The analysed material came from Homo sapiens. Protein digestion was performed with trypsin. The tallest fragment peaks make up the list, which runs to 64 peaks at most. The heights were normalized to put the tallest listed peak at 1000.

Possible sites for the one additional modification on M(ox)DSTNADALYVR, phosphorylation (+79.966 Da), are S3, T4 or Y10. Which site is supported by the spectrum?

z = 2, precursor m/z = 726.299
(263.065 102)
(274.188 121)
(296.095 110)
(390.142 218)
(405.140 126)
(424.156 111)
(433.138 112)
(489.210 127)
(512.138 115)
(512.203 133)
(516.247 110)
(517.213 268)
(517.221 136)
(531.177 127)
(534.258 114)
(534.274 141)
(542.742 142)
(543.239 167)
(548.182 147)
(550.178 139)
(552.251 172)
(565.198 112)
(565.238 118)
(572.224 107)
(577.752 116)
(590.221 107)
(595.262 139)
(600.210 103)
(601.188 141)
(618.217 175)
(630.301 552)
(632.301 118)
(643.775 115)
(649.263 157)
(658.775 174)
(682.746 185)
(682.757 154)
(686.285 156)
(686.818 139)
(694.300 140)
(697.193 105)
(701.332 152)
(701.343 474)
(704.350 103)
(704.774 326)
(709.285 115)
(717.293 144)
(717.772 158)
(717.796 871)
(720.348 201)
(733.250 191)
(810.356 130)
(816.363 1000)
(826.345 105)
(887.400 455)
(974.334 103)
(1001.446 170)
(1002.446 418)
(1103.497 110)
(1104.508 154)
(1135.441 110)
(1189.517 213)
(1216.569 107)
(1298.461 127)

M(ox)DSTNADALY(ph)VR, with Y10 as the site. y4 at 630.301, y5 at 701.343 and y6 at 816.363: consistent with Y10, not with T4. Putting the modification on Y10 matches y4 at 630.301, y5 at 701.343 and y6 at 816.363; putting it on S3 does not.

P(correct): 0.99
Peak annotations:
263.065,b2
274.188,y2
433.138,b4-H2O
517.221,y3
542.742,y9-H2O 2+
543.239,y9-NH3 2+
565.198,b5
595.262,y10 2+
618.217,b6-H2O
630.301,y4
643.775,y11-H2O 2+
694.300,prec-CH4SO 2+
701.343,y5
717.293,prec-H2O 2+
717.772,prec-NH3 2+
733.250,b7-H2O
816.363,y6
887.400,y7
1001.446,y8
1189.517,y10